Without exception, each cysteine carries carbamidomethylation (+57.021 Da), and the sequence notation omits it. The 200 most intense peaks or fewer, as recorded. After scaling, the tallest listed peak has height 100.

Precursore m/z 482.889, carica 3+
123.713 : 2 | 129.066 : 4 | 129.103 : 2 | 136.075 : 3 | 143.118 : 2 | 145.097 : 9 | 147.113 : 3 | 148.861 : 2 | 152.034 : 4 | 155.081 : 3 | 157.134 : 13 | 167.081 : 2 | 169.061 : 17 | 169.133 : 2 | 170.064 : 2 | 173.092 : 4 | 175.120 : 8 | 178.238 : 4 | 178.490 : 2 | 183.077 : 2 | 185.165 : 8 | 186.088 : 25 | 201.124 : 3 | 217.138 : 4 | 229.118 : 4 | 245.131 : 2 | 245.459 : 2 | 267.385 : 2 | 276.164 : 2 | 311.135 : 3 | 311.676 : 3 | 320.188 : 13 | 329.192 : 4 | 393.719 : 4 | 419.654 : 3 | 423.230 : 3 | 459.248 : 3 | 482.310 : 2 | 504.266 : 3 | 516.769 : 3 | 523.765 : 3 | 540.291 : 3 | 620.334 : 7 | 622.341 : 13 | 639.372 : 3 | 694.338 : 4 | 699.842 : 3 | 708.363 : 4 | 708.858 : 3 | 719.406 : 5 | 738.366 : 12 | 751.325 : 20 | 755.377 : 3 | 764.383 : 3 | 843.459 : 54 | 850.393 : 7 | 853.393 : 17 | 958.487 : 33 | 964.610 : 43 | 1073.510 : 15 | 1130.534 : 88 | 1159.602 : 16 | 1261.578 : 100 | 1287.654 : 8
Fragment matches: internal PG 155.081, b2-NH3 169.061, b2-NH3 13C 170.064, y1 175.120, b2 186.088, internal FP 245.131, y6-NH3(2+) 311.676, y6(2+) 320.188, y3 329.192, y7(2+) 393.719, y6-NH3 622.341, y6 639.372, y8 843.459, y9 958.487, y10 1073.510, y11 1130.534, y12 1261.578
Candidates:
* GQMGDDGFPGRPGR (confident)
Modifications: none
Explained intensity: 59%
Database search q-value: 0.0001
From protein: Collagen alpha-1(IV) chain (LOC113501211, A0A7E5WD26)

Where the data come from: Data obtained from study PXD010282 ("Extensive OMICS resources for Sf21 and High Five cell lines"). Species listed for the study: Spodoptera frugiperda and Trichoplusia ni. Conditions of this sample: strain: High Five; material: cells; extract: tryptic peptides, high pH reversed-phase prefractionated; method: MaxQuant Andromeda peak list, HCD FTMS. Proteins were cut into peptides with trypsin. These are deconvoluted peaks, so an ion of higher charge, the precursor included, can appear at its 1+ m/z.